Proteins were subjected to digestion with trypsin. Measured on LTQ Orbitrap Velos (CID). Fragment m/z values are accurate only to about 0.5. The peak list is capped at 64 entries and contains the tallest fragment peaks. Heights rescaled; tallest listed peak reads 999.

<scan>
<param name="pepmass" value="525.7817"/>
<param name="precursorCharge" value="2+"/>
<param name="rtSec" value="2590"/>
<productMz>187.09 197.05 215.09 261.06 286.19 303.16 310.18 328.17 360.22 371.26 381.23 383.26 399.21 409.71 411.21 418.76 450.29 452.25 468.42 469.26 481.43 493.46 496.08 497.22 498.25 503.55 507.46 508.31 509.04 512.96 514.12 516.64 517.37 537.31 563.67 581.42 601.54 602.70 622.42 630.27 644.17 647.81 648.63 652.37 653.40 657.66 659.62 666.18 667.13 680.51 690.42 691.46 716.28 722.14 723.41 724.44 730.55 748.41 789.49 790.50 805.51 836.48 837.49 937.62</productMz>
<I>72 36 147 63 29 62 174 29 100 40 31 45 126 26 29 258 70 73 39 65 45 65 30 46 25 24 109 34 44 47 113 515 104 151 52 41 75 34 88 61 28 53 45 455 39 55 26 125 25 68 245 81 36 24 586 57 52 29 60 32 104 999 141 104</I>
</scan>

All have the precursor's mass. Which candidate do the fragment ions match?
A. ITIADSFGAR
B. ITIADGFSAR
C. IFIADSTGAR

A, peptide ITIADSFGAR.

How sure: high, 99%
Fragment annotation: 215.09 (b2); 286.19 (y3-NH3); 303.16 (y3); 310.18 (b3-H2O); 371.26 (a4); 381.23 (b4-H2O); 399.21 (b4); 418.76 (y8 2+); 450.29 (y4); 469.26 (y9 2+); 516.64 (precursor-H2O 2+); 537.31 (y5); 652.37 (y6); 653.40 (y6 iso1); 723.41 (y7); 724.44 (y7 iso1); 748.41 (b7); 805.51 (b8); 836.48 (y8); 837.49 (y8 iso1); 937.62 (y9)